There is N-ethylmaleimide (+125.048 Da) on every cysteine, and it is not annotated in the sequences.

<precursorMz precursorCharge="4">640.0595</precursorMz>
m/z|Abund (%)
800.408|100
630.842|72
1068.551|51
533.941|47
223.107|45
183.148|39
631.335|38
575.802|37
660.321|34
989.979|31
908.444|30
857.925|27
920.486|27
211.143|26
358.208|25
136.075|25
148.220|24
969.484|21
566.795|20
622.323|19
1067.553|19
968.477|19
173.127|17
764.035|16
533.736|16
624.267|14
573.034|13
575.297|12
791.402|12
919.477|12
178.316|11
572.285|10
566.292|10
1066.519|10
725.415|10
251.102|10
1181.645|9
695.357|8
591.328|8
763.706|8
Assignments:
y7	695.357
y16²⁺	800.408
y16³⁺	533.941
y17²⁺	857.925
y17³⁺	572.285
y18²⁺	908.444
y19²⁺	989.979
y19³⁺	660.321
b2	251.102
y16-H2O²⁺	791.402
b20-H2O²⁺	1066.519
a2	223.107
Imm-Y	136.075
Plausible peptides:
- SYQSIYTDPSTRPSHAASISSSSK, probable, 90%
Mods: none
Matched intensity: 40%
Bond coverage: 6 of 23
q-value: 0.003
Protein match: BY PROTMAP: gi|472585976|gb|EMS23518.1| NADPH:quinone reductase Zn-dependent oxidoreductase [Rhodosporidium toruloides NP11] gi|647395625|emb|CDR37196.1| RHTO0S02e11848g1_1 [Rhodosporidium toruloides] (FGENESH: predicted gene_5.171, A0A0K3CDY3)
Taxon: Rhodotorula toruloides
Order not fixed by the main ion series: S1-Y2, Q3-I5, P9-A17, S18-K24

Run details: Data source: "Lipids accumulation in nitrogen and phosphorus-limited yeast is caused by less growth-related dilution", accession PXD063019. Species in the dataset: Yarrowia lipolytica and Rhodotorula toruloides. The sample: strain: IFO0880; material: cells; method: label-free data-dependent acquisition, Orbitrap Fusion Lumos. Digestion: trypsin. Acquired with HCD fragmentation.